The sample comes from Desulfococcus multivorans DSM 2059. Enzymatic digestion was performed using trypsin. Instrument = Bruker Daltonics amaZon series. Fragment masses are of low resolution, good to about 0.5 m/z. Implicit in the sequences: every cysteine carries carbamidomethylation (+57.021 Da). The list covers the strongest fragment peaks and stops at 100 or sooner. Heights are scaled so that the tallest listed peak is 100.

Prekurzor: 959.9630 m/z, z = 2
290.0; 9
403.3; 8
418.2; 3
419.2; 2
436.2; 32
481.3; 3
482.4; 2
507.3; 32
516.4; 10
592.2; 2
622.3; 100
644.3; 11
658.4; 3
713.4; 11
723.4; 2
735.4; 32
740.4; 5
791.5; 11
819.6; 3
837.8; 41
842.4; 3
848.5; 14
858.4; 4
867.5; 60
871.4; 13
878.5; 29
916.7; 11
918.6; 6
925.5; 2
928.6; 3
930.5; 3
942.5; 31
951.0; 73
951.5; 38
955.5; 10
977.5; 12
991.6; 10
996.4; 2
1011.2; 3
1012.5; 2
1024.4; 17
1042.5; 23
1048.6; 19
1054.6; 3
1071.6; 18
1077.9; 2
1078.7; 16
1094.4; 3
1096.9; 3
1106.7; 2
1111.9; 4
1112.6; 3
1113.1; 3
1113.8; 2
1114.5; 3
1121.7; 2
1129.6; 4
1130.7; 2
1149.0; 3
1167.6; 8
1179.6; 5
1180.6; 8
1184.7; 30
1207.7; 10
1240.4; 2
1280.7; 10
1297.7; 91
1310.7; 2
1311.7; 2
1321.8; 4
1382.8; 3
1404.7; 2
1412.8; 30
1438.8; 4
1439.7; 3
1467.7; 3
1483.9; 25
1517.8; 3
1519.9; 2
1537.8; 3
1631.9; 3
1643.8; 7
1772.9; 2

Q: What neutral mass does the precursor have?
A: Computed: 1917.911 Da. Method: (m/z − 1.00728) × 2.

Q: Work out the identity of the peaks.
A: y5 = 622.3 | b13 = 1297.7 | p-H2O++ = 951.0 | y16++ = 867.5 | y3 = 436.2 | y6 = 735.4 | y4 = 507.3 | b10 = 942.5 | b14 = 1412.8 | b12 = 1184.7 | b15 = 1483.9 | y9 = 1048.6 | b11 = 1071.6 | y7 = 848.5 | b9 = 871.4 | y8 = 977.5 | b13-NH3 = 1280.7 | b12-NH3 = 1167.6 | b16 = 1643.8 | b8 = 740.4 | y10 = 1179.6 | y13 = 1438.8 | b11-NH3 = 1054.6 | b5 = 481.3 | y13 isotope = 1439.7 | y3-H2O = 418.2 | y14 = 1537.8 | b7-NH3 = 592.2 | b17 = 1772.9 | b10-NH3 = 925.5 | y14-H2O = 1519.9 | b8-NH3 = 723.4 | y11 = 1310.7 | y11 isotope = 1311.7

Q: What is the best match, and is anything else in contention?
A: {"NAPVVGAMMAELIDACEK": "99%"}

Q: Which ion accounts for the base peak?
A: Peak m/z 622.3 -> y5: the last 5 residues (DACEK), charge 1+.

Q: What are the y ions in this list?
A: y3, y4, y5, y6, y7, y8, y9, y10, y11, y13, y14 and y16.

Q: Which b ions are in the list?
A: b5, b8, b9, b10, b11, b12, b13, b14, b15, b16 and b17.